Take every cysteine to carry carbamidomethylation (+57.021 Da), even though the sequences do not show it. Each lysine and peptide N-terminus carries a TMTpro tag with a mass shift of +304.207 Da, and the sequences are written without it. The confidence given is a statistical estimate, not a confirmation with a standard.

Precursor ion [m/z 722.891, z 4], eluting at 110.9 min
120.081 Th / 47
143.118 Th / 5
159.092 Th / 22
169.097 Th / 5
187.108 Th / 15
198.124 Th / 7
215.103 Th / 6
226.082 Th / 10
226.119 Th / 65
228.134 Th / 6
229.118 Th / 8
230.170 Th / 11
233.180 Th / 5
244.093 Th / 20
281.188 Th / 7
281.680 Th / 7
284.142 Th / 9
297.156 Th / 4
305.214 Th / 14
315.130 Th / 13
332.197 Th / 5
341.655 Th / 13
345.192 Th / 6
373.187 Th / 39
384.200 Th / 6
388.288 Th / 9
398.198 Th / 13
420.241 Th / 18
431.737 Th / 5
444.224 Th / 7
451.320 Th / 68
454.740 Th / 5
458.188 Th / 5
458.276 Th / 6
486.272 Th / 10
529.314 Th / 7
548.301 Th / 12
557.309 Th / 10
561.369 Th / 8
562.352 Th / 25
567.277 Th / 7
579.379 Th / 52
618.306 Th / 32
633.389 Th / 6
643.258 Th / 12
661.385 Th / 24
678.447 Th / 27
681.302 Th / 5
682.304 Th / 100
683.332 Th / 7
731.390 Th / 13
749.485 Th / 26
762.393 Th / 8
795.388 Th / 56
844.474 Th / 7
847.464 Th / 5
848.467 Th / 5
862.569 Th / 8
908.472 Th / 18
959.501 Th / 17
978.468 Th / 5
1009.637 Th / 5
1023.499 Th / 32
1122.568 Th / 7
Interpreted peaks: 120.081 imm. F | 169.097 AP internal | 187.108 DV-CO internal | 198.124 PQ-CO internal | 215.103 DV internal | 226.082 NE-H2O internal | 226.119 PQ internal | 228.134 VQ internal | 229.118 DL internal | 244.093 NE internal | 281.680 y(2)-NH3(2+) | 297.156 APQ internal | 305.214 whole tag | 315.130 NEA internal | 332.197 FLA internal | 373.187 PQF internal | 420.241 b(1) | 444.224 FAPQ internal | 451.320 y(1) | 458.188 DVNE internal | 486.272 PQFL internal | 557.309 PQFLA internal | 561.369 y(2)-H2O | 562.352 y(2)-NH3 | 567.277 b(2) | 579.379 y(2) | 618.306 b(3)-CH4SO | 678.447 y(3) | 682.304 b(3) | 731.390 b(4)-CH4SO | 749.485 y(4) | 795.388 b(4) | 844.474 b(5)-CH4SO | 862.569 y(5) | 908.472 b(5) | 959.501 b(6)-CH4SO | 1009.637 y(6) | 1023.499 b(6) | 1122.568 b(7)
Shortlist:
* DM[Oxidation]DLIDVNEAFAPQFLAVQK: almost certain
Modifications: oxidation on M2 | Bonds covered: 13 of 19 | Protein match: 3-ketoacyl-CoA thiolase, mitochondrial (Acaa2, P13437) | Organism: Rattus norvegicus | Precursor neutral mass: 2887.535 Da | Order taken from the database: N8-Q14

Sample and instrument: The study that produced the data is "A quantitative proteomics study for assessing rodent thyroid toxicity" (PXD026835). In terms of species, the sample is from Rattus norvegicus. Sample conditions: strain: Wistar (RjHan:WI), male; material: liver; fraction: 2. The digest was prepared with trypsin. Instrument used: Q Exactive HF. Fragmentation used: HCD.